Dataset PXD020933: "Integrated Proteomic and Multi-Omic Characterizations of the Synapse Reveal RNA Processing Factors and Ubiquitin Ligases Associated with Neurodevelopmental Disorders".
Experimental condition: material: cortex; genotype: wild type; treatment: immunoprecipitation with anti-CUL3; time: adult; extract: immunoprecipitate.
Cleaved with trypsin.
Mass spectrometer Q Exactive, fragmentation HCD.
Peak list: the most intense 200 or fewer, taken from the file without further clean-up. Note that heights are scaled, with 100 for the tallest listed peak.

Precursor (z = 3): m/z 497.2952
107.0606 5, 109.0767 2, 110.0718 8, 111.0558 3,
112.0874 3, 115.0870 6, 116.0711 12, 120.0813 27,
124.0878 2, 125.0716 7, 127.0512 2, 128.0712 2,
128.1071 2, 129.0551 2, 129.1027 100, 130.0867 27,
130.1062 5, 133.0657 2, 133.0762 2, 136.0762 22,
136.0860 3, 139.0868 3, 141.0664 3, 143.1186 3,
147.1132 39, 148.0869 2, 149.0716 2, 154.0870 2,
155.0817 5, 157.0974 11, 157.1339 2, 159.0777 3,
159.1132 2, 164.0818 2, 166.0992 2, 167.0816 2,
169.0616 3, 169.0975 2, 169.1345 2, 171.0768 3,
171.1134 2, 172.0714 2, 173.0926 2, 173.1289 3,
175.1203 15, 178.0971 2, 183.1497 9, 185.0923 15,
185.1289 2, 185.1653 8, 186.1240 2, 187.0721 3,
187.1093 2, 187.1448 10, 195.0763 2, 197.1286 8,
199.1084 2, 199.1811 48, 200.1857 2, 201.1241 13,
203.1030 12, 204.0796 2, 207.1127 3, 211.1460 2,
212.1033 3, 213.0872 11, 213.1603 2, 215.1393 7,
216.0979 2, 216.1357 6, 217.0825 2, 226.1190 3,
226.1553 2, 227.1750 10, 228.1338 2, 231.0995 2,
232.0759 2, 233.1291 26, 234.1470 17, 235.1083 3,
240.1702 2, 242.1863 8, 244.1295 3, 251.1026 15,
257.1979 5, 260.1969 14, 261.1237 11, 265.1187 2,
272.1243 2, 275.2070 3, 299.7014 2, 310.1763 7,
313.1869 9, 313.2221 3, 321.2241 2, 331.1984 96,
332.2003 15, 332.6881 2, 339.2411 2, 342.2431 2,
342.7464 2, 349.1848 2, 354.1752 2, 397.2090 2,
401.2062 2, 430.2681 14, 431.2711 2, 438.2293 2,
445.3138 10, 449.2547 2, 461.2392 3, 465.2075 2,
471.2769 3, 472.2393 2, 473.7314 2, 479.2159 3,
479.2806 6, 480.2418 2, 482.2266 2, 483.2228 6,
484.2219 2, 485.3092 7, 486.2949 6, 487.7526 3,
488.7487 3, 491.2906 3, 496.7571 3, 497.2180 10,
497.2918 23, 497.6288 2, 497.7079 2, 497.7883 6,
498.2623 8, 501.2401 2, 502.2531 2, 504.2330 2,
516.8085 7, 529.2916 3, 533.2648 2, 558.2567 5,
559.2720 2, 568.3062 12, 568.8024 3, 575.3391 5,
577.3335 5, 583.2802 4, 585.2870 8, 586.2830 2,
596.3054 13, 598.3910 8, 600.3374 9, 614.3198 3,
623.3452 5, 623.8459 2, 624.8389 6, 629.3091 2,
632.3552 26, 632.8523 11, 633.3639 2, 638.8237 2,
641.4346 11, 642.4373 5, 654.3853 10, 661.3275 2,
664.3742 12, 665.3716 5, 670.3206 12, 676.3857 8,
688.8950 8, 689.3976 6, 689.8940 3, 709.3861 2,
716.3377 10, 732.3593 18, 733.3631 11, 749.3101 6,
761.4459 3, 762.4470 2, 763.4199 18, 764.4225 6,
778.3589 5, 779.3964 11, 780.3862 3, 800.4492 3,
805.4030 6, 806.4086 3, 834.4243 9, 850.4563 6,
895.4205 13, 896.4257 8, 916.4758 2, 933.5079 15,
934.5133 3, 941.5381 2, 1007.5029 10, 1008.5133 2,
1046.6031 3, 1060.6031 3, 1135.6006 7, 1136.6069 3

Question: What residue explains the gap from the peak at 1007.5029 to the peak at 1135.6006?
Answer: The residue matching the gap of 128.0977 is lysine (K), residue mass 128.0950.

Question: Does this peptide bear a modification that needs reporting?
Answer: No modifications to list.

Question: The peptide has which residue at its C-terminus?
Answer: Lysine, written K.

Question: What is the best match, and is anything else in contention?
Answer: IIKKDIDSFVPSK, near certain

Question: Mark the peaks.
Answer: {"120.0813": "immonium F", "129.1027": "y1-H2O", "130.0867": "y1-NH3", "130.1062": "y1-H2O iso1", "147.1132": "y1", "157.0974": "y3-H2O++", "169.1345": "b3-H2O++", "199.1811": "a2", "200.1857": "a2 iso1", "216.1357": "y2-H2O", "227.1750": "b2", "234.1470": "y2", "242.1863": "b4++", "299.7014": "b5++", "313.1869": "y3-H2O", "331.1984": "y3", "332.2003": "y3 iso1", "332.6881": "y6++", "430.2681": "y4", "431.2711": "y4 iso1", "438.2293": "y8-NH3++", "472.2393": "internal KDID", "485.3092": "internal IKKD", "491.2906": "parent-H2O+++", "497.2918": "parent+++", "497.6288": "parent+++ iso1", "568.3062": "y10++", "568.8024": "y10++ iso1", "577.3335": "y5", "598.3910": "b5", "623.3452": "y11-H2O++", "623.8459": "y11-H2O++ iso1", "632.3552": "y11++", "632.8523": "y11++ iso1", "664.3742": "y6", "665.3716": "y6 iso1", "688.8950": "y12++", "689.3976": "y12++ iso1", "689.8940": "y12++ iso2", "779.3964": "y7", "1007.5029": "y9", "1008.5133": "y9 iso1", "1060.6031": "b9", "1135.6006": "y10", "1136.6069": "y10 iso1"}